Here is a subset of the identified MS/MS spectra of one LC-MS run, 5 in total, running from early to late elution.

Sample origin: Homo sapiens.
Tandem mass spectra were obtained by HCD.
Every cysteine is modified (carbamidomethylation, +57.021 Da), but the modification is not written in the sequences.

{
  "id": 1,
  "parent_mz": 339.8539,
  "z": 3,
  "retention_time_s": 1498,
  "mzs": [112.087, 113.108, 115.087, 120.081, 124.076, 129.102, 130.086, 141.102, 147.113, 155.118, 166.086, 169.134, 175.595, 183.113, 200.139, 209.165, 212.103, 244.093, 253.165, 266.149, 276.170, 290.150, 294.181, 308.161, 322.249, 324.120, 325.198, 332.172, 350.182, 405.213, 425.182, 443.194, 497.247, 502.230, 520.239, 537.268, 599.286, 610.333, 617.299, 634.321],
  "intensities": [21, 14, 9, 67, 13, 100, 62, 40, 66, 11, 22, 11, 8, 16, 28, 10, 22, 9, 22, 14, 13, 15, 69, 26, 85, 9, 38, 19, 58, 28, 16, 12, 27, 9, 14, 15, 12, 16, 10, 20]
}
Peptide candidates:
#1 NLRPNEFK	confident
Matched intensity: 50% | Bond coverage: 4 of 7
Explained peaks: imm. R-NH3 112.087 | imm. F 120.081 | y1-H2O 129.102 | y1-NH3 130.086 | y1 147.113 | a2 200.139 | y2-H2O 276.170 | y2 294.181 | y3-H2O 405.213 | internal-RPNE 497.247 | y4-NH3 520.239 | y4 537.268 | y5-NH3 617.299 | y5 634.321

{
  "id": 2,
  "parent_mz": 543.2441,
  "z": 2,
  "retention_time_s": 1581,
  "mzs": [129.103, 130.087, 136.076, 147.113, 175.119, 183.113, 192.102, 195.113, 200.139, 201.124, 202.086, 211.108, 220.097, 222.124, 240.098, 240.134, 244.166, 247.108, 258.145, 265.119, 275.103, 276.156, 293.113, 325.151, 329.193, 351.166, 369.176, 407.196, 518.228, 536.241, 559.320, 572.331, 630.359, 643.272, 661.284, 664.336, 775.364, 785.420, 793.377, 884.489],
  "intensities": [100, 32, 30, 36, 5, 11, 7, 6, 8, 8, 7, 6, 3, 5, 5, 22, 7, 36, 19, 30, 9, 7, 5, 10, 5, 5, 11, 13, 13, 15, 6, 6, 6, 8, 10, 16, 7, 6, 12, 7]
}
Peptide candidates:
#1 EYEKEMEK	confident
Matched intensity: 63% | Bond coverage: 6 of 7
Explained peaks: y1-H2O 129.103 | y1-NH3 130.087 | imm. Y 136.076 | y1 147.113 | y2-H2O 258.145 | a2 265.119 | b2-H2O 275.103 | y2 276.156 | b2 293.113 | y3 407.196 | y4-H2O 518.228 | y4 536.241 | b5-H2O 661.284 | y5 664.336 | y6-H2O 775.364 | y6 793.377

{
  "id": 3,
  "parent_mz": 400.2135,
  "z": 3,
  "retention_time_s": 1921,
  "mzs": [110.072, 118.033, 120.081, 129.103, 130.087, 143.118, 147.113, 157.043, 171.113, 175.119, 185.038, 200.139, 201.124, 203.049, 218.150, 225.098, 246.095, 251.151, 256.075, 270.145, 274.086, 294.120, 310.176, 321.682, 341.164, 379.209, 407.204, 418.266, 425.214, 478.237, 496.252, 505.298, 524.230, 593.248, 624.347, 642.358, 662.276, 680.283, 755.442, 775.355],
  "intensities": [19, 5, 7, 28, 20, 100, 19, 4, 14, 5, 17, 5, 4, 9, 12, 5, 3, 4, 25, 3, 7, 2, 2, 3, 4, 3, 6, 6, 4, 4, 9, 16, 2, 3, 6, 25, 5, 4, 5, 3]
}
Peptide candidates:
#1 [Acetyl]-LCGAIHSSIAK	confident
Matched intensity: 41% | Bond coverage: 6 of 10
Explained peaks: imm. H 110.072 | y1-H2O 129.103 | y1-NH3 130.087 | y1 147.113 | y2-H2O 200.139 | y2-NH3 201.124 | y2 218.150 | y6(2+) 321.682 | internal-GAIH 379.209 | y4 418.266 | internal-IHSS 425.214 | y5 505.298 | y6-H2O 624.347 | y6 642.358 | y7 755.442

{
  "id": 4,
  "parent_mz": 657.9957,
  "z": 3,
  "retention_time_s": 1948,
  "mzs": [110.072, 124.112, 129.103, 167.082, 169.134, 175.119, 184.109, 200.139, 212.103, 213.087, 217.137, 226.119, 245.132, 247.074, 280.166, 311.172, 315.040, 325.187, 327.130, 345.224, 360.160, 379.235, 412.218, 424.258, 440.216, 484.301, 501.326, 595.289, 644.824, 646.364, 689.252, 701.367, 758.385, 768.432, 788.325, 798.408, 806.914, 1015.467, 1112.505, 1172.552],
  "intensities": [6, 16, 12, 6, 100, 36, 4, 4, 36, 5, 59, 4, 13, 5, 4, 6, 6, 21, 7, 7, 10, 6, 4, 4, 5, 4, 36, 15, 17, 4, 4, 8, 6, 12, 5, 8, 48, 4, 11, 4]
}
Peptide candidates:
#1 IMDPNIVGSEHYDVARGV	fairly confident
Matched intensity: 48% | Bond coverage: 7 of 17
Explained peaks: imm. H 110.072 | a2 217.137 | b2 245.132 | internal-PNI 325.187 | internal-DPN 327.130 | b3 360.160 | internal-PNIV 424.258 | internal-DPNI 440.216 | y5-NH3 484.301 | y5 501.326 | y11(2+) 595.289 | y12(2+) 644.824 | y13(2+) 701.367 | y14(2+) 758.385 | y15-NH3(2+) 798.408 | y15(2+) 806.914 | y11-NH3 1172.552

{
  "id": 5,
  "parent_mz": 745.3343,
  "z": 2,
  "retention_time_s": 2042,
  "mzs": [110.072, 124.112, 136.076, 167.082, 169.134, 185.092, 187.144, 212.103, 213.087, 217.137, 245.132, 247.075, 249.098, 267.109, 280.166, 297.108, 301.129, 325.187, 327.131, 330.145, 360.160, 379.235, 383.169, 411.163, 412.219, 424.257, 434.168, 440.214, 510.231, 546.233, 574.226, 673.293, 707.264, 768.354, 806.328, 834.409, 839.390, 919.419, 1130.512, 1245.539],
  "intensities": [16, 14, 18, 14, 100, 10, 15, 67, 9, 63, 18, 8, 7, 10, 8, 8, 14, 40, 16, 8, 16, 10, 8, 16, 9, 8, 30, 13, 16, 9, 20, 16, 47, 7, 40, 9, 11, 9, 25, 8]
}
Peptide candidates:
#1 IMDPNIVGSEHYD	confident
Matched intensity: 50% | Bond coverage: 7 of 12
Explained peaks: imm. H 110.072 | imm. Y 136.076 | a2 217.137 | b2 245.132 | y2 297.108 | internal-PNI 325.187 | internal-DPN 327.131 | b3 360.160 | internal-GSEH 411.163 | internal-PNIV 424.257 | y3 434.168 | internal-DPNI 440.214 | y6 707.264 | y7 806.328 | y8 919.419 | y10 1130.512 | y11 1245.539